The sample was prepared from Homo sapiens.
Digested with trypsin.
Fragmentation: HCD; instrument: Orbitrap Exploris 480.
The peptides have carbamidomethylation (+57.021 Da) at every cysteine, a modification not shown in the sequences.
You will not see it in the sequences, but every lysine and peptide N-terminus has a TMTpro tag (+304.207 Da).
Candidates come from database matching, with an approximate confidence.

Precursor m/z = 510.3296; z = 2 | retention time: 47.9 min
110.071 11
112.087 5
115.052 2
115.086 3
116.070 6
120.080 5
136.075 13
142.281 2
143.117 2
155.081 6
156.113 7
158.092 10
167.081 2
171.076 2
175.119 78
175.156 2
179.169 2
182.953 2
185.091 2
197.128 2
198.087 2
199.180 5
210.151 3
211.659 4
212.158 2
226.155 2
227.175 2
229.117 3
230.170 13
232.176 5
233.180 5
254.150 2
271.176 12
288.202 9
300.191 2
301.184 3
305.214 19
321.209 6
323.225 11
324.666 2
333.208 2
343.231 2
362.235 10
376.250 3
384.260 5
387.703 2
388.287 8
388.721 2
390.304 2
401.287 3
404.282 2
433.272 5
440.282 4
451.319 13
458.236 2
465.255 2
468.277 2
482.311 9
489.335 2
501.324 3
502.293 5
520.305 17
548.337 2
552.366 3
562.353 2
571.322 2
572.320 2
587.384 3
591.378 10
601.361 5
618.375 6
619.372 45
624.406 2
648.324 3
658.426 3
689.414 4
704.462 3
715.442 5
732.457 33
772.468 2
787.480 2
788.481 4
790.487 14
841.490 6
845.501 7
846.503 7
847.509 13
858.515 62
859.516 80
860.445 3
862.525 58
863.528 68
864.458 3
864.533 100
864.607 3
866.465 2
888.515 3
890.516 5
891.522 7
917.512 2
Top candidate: GASVIIR (90%)
Modified residues: only the fixed ones
Monoisotopic mass: 1018.6460 Da
Mass error: -1.3 ppm
Explained intensity: 30%
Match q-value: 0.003
Neutral mass: 1018.645 Da
Order taken from the database: none
Annotated peaks:
- 112.09: imm R-NH3
- 158.09: y1-NH3
- 175.12: y1
- 271.18: y2-NH3
- 288.20: y2
- 300.19: SVI internal
- 305.21: cleaved tag
- 362.24: b1
- 384.26: y3-NH3
- 401.29: y3
- 433.27: b2
- 501.32: parent-H2O++
- 502.29: b3-H2O
- 520.31: b3
- 587.38: y5
- 591.38: a4
- 601.36: b4-H2O
- 619.37: b4
- 658.43: y6
- 704.46: a5
- 732.46: b5